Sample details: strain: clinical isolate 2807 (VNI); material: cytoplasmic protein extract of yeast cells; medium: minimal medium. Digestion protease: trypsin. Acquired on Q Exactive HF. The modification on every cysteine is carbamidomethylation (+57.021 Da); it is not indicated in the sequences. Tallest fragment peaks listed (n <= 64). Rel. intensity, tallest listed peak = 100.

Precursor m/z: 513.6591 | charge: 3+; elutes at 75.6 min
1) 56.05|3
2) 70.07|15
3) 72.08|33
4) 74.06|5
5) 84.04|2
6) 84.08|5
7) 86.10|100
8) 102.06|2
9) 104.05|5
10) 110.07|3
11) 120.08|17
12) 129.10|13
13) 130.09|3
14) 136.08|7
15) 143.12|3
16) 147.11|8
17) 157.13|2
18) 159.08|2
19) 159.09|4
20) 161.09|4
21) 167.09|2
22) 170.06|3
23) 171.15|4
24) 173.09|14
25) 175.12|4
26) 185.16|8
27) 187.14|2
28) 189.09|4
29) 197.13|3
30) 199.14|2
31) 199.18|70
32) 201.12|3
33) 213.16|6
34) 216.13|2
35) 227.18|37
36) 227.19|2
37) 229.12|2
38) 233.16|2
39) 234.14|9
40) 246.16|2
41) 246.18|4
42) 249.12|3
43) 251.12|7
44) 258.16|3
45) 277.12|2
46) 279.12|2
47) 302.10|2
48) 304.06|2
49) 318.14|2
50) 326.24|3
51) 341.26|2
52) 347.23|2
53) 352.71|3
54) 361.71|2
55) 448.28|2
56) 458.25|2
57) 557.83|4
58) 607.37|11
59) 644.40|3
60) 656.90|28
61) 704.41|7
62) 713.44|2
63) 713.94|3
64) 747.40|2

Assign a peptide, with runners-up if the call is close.
LIVVSNRLPVTISK
Match confidence: very high

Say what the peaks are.
  86.10 L/I immonium
  199.18 a2
  227.18 b2
  72.08 V immonium
  656.90 y12^2
  70.07 P immonium
  129.10 y1-H2O
  607.37 y11^2
  234.14 y2
  185.16 int. IV-CO
  147.11 y1
  213.16 int. IV
  74.06 y1^2
  84.08 K-NH3 immonium
  557.83 y10^2
  171.15 int. VV-CO
  130.09 y1-NH3
  713.94 y13^2 13C
  201.12 int. VT
  326.24 b3
  644.40 y6
  197.13 int. PV
  199.14 int. VV
  713.44 y13^2
  448.28 y4
  347.23 y3
  216.13 y2-H2O

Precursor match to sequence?
Calc. m/z 513.6591, error -0.1 ppm.

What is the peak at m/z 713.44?
The ion at m/z 713.44 is y13^2, corresponding to the last 13 residues (IVVSNRLPVTISK), charge 2+.

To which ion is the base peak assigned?
It is L/I immonium at m/z 86.10: the immonium ion of leucine or isoleucine.